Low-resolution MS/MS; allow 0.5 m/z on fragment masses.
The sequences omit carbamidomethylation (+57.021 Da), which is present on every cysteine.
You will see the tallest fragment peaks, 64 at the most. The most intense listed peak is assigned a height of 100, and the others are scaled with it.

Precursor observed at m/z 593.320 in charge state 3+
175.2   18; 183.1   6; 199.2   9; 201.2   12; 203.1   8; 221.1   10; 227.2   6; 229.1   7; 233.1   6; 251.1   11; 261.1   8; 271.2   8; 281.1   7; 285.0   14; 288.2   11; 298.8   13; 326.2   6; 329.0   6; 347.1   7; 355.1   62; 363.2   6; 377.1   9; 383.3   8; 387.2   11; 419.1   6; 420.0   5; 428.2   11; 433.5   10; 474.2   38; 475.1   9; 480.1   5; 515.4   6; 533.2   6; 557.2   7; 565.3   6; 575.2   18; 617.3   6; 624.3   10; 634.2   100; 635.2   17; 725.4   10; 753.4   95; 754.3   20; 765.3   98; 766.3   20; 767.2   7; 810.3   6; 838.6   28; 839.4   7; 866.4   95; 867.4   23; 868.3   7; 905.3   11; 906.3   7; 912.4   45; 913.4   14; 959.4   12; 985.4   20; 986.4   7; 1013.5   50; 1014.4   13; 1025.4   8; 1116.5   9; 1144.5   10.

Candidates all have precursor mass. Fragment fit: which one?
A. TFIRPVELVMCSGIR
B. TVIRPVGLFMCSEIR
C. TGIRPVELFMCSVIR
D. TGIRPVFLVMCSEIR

Best fit: C
Matched b and y ions by option: 5 for A, 6 for B, 19 for C and 7 for D.

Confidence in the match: 99%
Annotation:
175.2  y1
271.2  y2-NH3
288.2  y2
377.1  b7++
383.3  y6++
387.2  y3
428.2  b4
433.5  b8++
474.2  y4
475.1  y4 M+1
617.3  y5-NH3
624.3  b6
634.2  y5
635.2  y5 M+1
753.4  b7
754.3  b7 M+1
765.3  y6
766.3  y6 M+1
810.3  y13++
866.4  b8
867.4  b8 M+1
912.4  y7
913.4  y7 M+1
1013.5  b9
1014.4  b9 M+1
1025.4  y8
1144.5  b10